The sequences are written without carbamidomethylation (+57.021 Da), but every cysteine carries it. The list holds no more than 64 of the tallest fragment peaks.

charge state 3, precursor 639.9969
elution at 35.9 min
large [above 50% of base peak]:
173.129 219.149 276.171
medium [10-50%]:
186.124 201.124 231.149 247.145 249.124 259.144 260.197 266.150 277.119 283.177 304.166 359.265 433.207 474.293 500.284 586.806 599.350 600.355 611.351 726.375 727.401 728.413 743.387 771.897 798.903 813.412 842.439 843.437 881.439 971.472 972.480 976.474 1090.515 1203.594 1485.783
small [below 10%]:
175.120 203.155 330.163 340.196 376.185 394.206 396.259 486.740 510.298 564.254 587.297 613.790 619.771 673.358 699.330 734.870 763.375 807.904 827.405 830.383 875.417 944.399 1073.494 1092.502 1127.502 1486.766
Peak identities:
- y2 +IK, 260.197
- y3 +V, 359.265
- y4 +D, 474.293
- y5 +H, 611.351
- y6 +D, 726.375
- y7 +S, 813.412
- y8 +Y, 976.474
- y9 +N, 1090.515
- y10 +L, 1203.594
- y12++ +PK[Glutaryl], 771.897
- b2 +VF, 247.145
- b3 +E, 376.185
- y9-NH3, 1073.494
- y12-NH3++, 763.375
- y13-H2O++, 827.405
- a2, 219.149
ID: VFEPK[Glutaryl]LNYSDHDVIK
ID confidence: 0.90
Mods: glutarylation on K5; Elemental formula: C88H132N20O28; Measured neutral mass: 1916.969 Da; Order not fixed by the main ion series: V1-F2, P4-K5, I14-K15

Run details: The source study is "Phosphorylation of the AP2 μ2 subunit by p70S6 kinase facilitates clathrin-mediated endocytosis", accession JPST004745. The biological material was derived from Rattus rattus. Sample conditions: treatment: vehicle (DMSO). Protein cleavage by trypsin. Fragment spectra were generated by HCD and measured on LTQ Orbitrap Elite.